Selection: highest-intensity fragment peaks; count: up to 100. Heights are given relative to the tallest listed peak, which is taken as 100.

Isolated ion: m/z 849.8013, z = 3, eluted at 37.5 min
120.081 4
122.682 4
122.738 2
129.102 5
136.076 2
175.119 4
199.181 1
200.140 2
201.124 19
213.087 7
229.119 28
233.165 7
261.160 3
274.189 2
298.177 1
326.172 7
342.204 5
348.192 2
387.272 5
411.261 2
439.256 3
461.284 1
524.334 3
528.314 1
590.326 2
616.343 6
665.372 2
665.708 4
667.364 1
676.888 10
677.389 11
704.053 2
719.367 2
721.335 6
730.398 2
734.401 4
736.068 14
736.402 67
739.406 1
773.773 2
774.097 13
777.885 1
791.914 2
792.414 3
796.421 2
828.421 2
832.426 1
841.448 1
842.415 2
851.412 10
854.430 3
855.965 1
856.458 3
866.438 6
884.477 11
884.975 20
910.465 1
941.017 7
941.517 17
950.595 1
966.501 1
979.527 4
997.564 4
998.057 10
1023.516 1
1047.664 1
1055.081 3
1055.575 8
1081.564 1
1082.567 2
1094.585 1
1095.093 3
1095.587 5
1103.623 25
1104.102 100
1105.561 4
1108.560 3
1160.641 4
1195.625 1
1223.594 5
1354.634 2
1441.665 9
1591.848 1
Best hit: DIIPDILGKDDVGVRIPDNDVIR
ID confidence: 99%
Mods: none
Elemental formula: C111H187N31O37
Error: +4.6 ppm
Explained intensity: 36%
Bond coverage: 15 of 22
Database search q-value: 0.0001
Species: Methanococcus maripaludis
Marked peaks: y1+ at 175.12 | y3+ at 387.27 | y5+ at 616.34 | y7+ at 828.42 | y8+ at 941.52 | y12++ at 676.89 | y13++ at 734.40 | y14++ at 791.91 | y15++ at 855.97 | y16++ at 884.48 | y17++ at 941.02 | y18++ at 997.56 | y19++ at 1055.08 | y20+++ at 736.07 | b2+ at 229.12 | b3+ at 342.20 | b4+ at 439.26 | b6+ at 667.36 | b11+ at 1195.63 | y10-NH3++ at 590.33 | y20-H2O++ at 1094.59 | y20-NH3++ at 1095.09 | a2+ at 201.12 | a4+ at 411.26 | internal-IPD at 326.17 | y12++ isotope at 677.39 | y14++ isotope at 792.41 | y16++ isotope at 884.98 | y20-NH3++ isotope at 1095.59

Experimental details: The study's record names Nitratidesulfovibrio vulgaris str. Hildenborough and Methanococcus maripaludis S2. Experimental condition: treatment: monoculture; material: whole cells; medium: CCMA medium, anaerobic, 37 °C; time: stationary phase. The peptides come from proteins digested with trypsin. Spectra from Orbitrap Exploris 480, fragmentation method HCD.